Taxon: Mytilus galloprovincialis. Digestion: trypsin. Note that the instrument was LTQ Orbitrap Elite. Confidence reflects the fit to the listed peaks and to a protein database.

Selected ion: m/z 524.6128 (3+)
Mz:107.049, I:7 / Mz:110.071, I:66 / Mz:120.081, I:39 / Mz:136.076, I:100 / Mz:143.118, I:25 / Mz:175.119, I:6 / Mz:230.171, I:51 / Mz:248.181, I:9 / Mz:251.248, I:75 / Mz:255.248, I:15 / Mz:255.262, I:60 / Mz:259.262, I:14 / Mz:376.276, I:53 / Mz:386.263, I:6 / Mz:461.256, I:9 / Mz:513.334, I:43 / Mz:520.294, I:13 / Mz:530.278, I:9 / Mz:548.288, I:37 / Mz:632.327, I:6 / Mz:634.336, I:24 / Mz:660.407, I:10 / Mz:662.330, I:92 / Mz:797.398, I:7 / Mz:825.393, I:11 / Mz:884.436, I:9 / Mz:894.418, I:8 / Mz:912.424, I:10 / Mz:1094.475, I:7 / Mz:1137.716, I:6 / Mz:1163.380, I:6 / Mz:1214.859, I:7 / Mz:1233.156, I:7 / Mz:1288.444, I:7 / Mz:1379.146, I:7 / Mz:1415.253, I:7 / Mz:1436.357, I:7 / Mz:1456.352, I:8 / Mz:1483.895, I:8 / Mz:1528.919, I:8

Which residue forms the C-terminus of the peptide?
K (lysine).

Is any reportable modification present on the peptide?
Yes, it has a TMT 6/10/11-plex tag on the N-terminus and a TMT 6/10/11-plex tag on K10.

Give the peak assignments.
136.076 Imm-Y, 662.330 b5, 110.071 Imm-H, 376.276 y1, 230.171 cleaved tag, 513.334 y2, 120.081 Imm-F, 548.288 b4, 634.336 a5, 520.294 a4, 825.393 b6, 912.424 b7, 660.407 y3, 461.256 b3, 884.436 a7, 530.278 b4-H2O, 894.418 b7-H2O, 797.398 a6

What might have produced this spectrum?
1. [TMT6plex]-SSGSNYSFHK[TMT6plex], probability 99%

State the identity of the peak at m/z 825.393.
m/z 825.393 = b6; the first 6 residues (SSGSNY), charge 1+.